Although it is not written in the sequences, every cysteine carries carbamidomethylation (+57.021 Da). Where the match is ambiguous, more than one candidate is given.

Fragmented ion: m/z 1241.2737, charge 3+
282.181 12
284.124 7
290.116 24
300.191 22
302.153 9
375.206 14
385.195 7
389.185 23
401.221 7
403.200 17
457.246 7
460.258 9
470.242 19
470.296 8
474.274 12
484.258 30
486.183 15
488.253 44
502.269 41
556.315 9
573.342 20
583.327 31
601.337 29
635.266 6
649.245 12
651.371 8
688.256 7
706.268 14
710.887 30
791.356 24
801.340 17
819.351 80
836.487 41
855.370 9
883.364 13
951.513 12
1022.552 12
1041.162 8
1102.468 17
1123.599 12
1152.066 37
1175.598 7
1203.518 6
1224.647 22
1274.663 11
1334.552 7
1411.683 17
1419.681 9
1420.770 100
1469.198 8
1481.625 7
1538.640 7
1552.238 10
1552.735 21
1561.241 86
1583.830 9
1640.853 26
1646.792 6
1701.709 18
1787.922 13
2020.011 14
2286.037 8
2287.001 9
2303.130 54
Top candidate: VVTMGIPSN[Deamidated]GEYGIPADTMFGYPVTTAN[Deamidated]GKYEIVK (confident)
PTMs: deamidation on N9 and deamidation on N28
Molecular formula: C168H257N37O54S2
Monoisotopic mass: 3720.7943 Da
Mass error: +1.3 ppm
Matched intensity: 67%
Backbone bonds with an ion: 17 of 34
Protein: Malate dehydrogenase (mdh, Q0K8F5)
Organism: Cupriavidus necator
Neutral mass: 3720.799 Da
Matched peaks:
* 282.181 = b3-H2O
* 284.124 = PAD internal
* 290.116 = TMG internal
* 300.191 = b3
* 302.153 = MGI internal
* 389.185 = VTMG internal
* 403.200 = TMGI internal
* 460.258 = a5
* 470.242 = b5-H2O
* 470.296 = y4-H2O
* 486.183 = PSN[Deamidated]GE internal
* 488.253 = b5
* 573.342 = a6
* 583.327 = b6-H2O
* 601.337 = b6
* 649.245 = PSN[Deamidated]GEY internal
* 651.371 = y5
* 710.887 = y13(2+)
* 836.487 = y7
* 951.513 = y8
* 1022.552 = y9
* 1123.599 = y10
* 1152.066 = y21(2+)
* 1224.647 = y11
* 1411.683 = y26(2+)
* 1419.681 = b14
* 1420.770 = y13
* 1469.198 = y27(2+)
* 1552.238 = y29-H2O(2+)
* 1552.735 = y29-NH3(2+)
* 1561.241 = y29(2+)
* 1583.830 = y14
* 1640.853 = y15
* 1787.922 = y16
* 2020.011 = y18
* 2303.130 = y21

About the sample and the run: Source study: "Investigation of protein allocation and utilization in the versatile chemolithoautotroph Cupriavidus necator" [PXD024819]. The sample was taken from Cupriavidus necator H16. Protease: trypsin. Precursors were fragmented using HCD; instrument: Q Exactive HF.